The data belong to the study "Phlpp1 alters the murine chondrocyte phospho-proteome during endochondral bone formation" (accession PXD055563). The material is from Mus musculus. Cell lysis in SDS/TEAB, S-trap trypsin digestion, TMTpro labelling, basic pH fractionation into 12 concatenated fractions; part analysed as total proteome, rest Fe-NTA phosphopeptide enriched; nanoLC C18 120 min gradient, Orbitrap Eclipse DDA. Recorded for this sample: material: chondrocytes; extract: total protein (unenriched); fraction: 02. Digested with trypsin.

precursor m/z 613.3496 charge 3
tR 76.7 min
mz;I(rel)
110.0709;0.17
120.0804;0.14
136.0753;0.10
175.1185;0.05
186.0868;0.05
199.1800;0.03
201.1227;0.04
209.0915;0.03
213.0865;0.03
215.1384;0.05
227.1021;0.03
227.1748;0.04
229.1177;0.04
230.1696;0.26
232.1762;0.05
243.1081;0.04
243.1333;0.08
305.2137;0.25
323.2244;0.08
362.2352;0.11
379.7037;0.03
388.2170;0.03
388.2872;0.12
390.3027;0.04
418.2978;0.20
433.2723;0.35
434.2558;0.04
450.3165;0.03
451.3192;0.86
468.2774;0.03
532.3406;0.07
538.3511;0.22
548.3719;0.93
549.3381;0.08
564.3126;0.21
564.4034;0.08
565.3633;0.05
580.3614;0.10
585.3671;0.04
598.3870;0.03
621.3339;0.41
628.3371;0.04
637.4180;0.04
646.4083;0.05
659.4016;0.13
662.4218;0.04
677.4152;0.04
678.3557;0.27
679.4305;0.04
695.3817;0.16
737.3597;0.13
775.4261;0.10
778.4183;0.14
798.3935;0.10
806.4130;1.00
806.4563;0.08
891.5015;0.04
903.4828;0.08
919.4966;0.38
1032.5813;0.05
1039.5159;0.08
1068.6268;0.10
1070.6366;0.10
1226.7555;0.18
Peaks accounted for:
451.3192	y1
548.3719	y2
677.4152	y3
806.4563	y4
433.2723	b1
564.3126	b2
621.3339	b3
678.3557	b4
806.4130	b5
919.4966	b6
1032.5813	b7
659.4016	y3-H2O
778.4183	a5
891.5015	a6
186.0868	internal GQ
199.1800	internal LL-CO
209.0915	internal EP-H2O
215.1384	internal LE-CO
227.1021	internal EP
227.1748	internal LL
243.1081	internal GGQ
243.1333	internal LE
305.2137	intact tag
Matches:
#1 (tmtpro)-QMGGQLLEEPK(tmtpro) [0.99]
Modifications: a TMTpro tag on the N-terminus and a TMTpro tag on K11
Elemental formula: C68[13C]14H138N16[15N]4O24S
Calculated monoisotopic mass: 1837.0265 Da
Mass error: +0.3 ppm
Protein's organism: Mus musculus
Order not shown by the fragments: none